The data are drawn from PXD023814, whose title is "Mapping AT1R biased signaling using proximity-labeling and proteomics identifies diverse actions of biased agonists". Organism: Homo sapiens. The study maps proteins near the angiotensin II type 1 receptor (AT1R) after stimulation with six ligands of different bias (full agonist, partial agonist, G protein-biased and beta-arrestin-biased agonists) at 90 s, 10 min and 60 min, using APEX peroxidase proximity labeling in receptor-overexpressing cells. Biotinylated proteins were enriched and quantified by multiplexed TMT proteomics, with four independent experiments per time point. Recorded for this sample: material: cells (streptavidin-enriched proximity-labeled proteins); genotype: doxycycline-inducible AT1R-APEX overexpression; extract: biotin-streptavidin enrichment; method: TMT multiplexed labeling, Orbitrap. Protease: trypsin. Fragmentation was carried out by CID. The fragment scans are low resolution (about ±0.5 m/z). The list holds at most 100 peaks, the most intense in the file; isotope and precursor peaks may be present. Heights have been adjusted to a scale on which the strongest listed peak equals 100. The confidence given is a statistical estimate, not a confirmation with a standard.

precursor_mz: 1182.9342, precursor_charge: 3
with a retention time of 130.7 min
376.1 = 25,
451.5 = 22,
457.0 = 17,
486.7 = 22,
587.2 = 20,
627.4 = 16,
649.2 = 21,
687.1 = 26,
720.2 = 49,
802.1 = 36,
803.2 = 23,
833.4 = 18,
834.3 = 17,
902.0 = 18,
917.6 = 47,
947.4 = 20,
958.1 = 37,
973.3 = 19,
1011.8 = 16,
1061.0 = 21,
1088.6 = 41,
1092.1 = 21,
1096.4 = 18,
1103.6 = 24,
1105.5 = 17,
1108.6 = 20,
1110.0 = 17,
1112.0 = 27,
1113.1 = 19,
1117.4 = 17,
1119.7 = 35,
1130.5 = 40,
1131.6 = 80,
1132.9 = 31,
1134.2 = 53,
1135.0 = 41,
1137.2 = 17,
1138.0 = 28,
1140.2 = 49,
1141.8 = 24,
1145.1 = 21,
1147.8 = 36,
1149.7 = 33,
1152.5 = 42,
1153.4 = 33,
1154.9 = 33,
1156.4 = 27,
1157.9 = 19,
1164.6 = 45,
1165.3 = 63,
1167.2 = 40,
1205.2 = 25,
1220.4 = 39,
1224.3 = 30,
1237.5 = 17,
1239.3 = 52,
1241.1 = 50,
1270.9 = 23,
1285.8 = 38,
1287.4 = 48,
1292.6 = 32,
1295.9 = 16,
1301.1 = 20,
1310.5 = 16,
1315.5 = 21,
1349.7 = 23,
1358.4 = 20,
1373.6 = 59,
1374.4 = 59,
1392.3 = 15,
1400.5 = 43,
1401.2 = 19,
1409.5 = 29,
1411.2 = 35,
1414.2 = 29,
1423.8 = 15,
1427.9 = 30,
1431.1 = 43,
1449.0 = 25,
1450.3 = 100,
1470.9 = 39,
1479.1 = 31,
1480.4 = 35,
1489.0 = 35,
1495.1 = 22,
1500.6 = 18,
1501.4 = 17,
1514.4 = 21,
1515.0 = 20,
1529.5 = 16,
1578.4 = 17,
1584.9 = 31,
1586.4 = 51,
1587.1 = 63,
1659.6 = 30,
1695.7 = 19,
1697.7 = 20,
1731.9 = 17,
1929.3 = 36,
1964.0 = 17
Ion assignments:
| m/z | ion |
|---|---|
| 376.1 | y1+ |
| 649.2 | y4+ |
| 720.2 | y5+ |
| 833.4 | y6+ |
| 1470.9 | y12+ |
| 1130.5 | y19++ |
| 1373.6 | y24++ |
| 1431.1 | y25++ |
| 457.0 | b3+ |
| 687.1 | b5+ |
| 802.1 | b6+ |
| 1287.4 | b11+ |
| 1400.5 | b12+ |
| 1096.4 | b19++ |
| 1164.6 | b20++ |
| 1301.1 | b23++ |
| 1414.2 | b25++ |
| 1500.6 | b27++ |
| 1586.4 | b29++ |
| 803.2 | b6+ isotope |
Potential peptides:
1) (+229.16)-GAVDDDVAEADIISTVEFNHSGELLATGDK(+229.16) | fairly confident, 90%
Theoretical neutral mass: 3545.7779 Da
Precursor error: +0.8 ppm
Bond coverage: 14 of 29
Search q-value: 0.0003
Organism: Homo sapiens
Precursor neutral mass: 3545.781 Da